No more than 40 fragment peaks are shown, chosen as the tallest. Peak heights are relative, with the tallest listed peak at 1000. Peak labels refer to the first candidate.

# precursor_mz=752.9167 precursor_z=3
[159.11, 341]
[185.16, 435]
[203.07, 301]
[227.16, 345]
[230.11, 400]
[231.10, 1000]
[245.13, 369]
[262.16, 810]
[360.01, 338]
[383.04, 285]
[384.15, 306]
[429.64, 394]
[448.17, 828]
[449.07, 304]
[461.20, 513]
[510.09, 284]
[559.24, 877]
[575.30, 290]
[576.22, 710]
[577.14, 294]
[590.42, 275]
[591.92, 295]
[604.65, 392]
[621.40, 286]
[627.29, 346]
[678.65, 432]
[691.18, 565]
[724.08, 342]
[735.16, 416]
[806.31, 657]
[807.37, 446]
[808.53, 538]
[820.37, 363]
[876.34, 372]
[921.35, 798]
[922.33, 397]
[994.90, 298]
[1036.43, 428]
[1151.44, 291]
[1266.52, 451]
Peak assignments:
mz,ion
262.16,y2+ +DK
448.17,y4+ +GE
576.22,y5+ +Q
806.31,y7+ +DD
921.35,y8+ +D
461.20,y8++
1036.43,y9+ +D
1151.44,y10+ +D
1266.52,y11+ +D
159.11,b2+ +SA
876.34,b8+
245.13,a3+
691.18,y12++ or y6+
449.07,y4+ M+1
577.14,y5+ M+1
922.33,y8+ M+1
Possible peptides:
#1 SANDEDEDDDDDDDDQGEDK - high, 99%
Elemental formula: C82H117N23O52
Explained intensity: 46%
Backbone bonds with an ion: 10 of 19
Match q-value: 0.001
From protein: Family with sequence similarity 171, member A1 (Fam171a1, A2ATK9)
Position in protein: 855-874
Neutral mass: 2255.728 Da

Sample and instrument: The sample was sourced from Mus musculus. Conditions of this sample: material: pancreatic cancer cells; genotype: wild type (parental); extract: cell surface biotinylation enrichment. Enzyme: trypsin. These are HCD spectra acquired on Orbitrap Fusion Lumos. Fragment masses are of low resolution, good to about 0.5 m/z.